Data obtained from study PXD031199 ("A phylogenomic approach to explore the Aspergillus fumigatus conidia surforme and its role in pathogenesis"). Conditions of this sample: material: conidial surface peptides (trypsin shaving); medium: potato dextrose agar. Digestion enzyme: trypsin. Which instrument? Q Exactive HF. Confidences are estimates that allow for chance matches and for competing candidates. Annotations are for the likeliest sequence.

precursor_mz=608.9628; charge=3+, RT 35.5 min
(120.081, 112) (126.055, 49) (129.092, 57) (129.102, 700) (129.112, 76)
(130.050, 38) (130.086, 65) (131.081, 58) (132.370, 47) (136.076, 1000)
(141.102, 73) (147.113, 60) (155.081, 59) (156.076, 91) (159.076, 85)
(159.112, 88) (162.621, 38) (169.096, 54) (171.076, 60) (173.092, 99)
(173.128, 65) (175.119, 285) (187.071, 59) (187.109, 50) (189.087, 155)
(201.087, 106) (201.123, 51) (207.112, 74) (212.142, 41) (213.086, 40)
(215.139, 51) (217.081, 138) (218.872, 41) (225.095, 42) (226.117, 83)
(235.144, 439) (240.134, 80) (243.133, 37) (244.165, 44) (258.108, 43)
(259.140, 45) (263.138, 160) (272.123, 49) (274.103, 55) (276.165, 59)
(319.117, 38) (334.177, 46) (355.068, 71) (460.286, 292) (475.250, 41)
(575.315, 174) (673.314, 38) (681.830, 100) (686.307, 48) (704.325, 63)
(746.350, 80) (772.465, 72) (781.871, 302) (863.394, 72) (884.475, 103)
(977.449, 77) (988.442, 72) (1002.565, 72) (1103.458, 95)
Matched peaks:
136.076: immonium Y
235.144: a2
781.871: y15^2
460.286: y4
175.119: y1
575.315: y5
263.138: b2
189.087: SE-CO internal
217.081: SE internal
201.087: AE internal
681.830: y13^2
173.092: AT internal
159.076: AS internal
746.350: y14^2
977.449: y9
129.112: immonium R
863.394: y16^2
155.081: AT-H2O internal
187.071: AD internal
276.165: y2
131.081: AS-CO internal
272.123: AEA internal
334.177: b3
259.140: y2-NH3
673.314: y6-NH3
Best hit: VYAEAASRSEADDLATR
Reliability: 99%
Alternative assignments: -
Chemical formula: C75H121N23O30
Calculated mass: 1823.8650 Da
Precursor mass error: +0.9 ppm
Matched intensity: 57%
Residues the ladder does not order: A5-R8, S9-D12, L14-A15